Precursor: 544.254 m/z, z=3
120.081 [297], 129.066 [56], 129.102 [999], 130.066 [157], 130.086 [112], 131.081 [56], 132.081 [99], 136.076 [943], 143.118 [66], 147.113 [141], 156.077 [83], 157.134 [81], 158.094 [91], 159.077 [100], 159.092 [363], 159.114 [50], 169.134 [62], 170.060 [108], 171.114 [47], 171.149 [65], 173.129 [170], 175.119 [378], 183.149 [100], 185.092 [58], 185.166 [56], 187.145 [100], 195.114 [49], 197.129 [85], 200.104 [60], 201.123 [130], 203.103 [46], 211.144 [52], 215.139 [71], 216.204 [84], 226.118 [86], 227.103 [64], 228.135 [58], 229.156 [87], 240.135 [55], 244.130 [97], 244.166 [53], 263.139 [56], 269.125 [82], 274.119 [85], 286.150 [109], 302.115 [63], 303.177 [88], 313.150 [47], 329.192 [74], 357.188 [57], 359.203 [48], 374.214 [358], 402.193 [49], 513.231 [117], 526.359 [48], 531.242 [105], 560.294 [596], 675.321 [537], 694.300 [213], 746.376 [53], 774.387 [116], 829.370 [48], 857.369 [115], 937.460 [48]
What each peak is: a2 at 131.081 | imm Y at 136.076 | y1-17 at 158.094 | b2 at 159.077 | imm W at 159.092 | y1 at 175.119 | int(AQ) at 200.104 | int(DK) at 244.130 | int(YV) at 263.139 | int(DW-28) at 274.119 | y2-17 at 286.150 | int(DW) at 302.115 | y2 at 303.177 | y3-17 at 357.188 | y3 at 374.214 | b4 at 402.193 | b5-18 at 513.231 | b5 at 531.242 | y4 at 560.294 | y5 at 675.321 | b6 at 694.300 | y6 at 774.387 | a7 at 829.370 | b7 at 857.369 | y7 at 937.460
Sequence: ASDKEYYVDWAQR
P(correct): 0.99
Chemical formula: C73H103N19O24; Calculated monoisotopic mass: 1629.7423 Da; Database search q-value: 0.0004; Protein match: Glycosyl hydrolase, putative (AFUA_2G00680, Q4WIT8); Protein positions: 197-209

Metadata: Sample conditions: material: conidial surface peptides (trypsin shaving); medium: potato dextrose agar. Proteins were proteolysed with trypsin. Tandem mass spectra were obtained on Q Exactive HF.